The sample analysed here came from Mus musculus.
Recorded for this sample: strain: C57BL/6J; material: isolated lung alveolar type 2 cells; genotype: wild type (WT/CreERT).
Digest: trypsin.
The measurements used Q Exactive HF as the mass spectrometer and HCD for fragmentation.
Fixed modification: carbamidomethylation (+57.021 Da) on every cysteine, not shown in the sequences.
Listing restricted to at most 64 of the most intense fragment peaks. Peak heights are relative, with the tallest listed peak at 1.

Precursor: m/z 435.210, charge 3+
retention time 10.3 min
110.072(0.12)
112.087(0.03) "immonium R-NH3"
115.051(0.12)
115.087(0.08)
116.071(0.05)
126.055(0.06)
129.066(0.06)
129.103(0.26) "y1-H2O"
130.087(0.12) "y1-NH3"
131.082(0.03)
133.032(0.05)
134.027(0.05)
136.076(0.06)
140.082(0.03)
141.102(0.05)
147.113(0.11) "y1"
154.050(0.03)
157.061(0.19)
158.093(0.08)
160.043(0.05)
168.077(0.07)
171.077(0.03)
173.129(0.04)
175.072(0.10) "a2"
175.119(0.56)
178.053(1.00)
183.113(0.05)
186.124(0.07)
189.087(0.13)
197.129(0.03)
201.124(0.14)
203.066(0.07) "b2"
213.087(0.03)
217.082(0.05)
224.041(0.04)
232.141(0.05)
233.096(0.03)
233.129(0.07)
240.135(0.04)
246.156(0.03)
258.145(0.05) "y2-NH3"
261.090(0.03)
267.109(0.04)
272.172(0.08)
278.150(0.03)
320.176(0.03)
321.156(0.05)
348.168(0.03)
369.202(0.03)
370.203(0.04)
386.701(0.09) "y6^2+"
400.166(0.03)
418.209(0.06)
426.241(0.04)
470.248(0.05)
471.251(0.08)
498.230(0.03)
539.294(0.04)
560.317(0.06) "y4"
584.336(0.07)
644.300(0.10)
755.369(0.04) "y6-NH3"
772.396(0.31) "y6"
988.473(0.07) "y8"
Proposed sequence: SDISEPDREQK (firm, 99%)
Mods: none; Elemental formula: C52H86N16O23; Intensity explained: 23%; Cleavages seen: 5 of 10; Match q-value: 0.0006; From protein: THO complex subunit 2 (Thoc2, B1AZI6); Location: 1398-1408